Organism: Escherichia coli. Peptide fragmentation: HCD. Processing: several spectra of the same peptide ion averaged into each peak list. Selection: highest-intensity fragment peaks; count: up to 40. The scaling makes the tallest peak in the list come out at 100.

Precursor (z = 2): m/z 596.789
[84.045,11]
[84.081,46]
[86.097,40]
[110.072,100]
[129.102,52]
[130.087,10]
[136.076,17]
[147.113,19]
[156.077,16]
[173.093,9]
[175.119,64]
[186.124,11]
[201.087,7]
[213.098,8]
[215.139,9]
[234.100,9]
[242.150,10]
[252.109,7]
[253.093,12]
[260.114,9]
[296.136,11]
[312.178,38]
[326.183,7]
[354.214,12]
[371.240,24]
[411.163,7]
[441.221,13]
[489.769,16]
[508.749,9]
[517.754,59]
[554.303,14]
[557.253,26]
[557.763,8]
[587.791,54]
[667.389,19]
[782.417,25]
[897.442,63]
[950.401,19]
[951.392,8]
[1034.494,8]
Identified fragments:
ion	m/z
y1	175.119
y2	312.178
y3	441.221
y4	554.303
y5	667.389
y6	782.417
y7	897.442
y8	1034.494
y8^2	517.754
b3	296.136
b4	411.163
y8-18^2	508.749
int HN(+0.98)	253.093
immonium E-18	84.045
immonium L/I	86.097
immonium H	110.072
Peptide call: GTHN(+0.98)DLLEHR (prob. 99%)
Modified residues: deamidation on N4
Molecular formula: C49H77N17O18
Calculated monoisotopic mass: 1191.5632 Da
Bond coverage: 8 of 9
Stretches of unproven order: G1-T2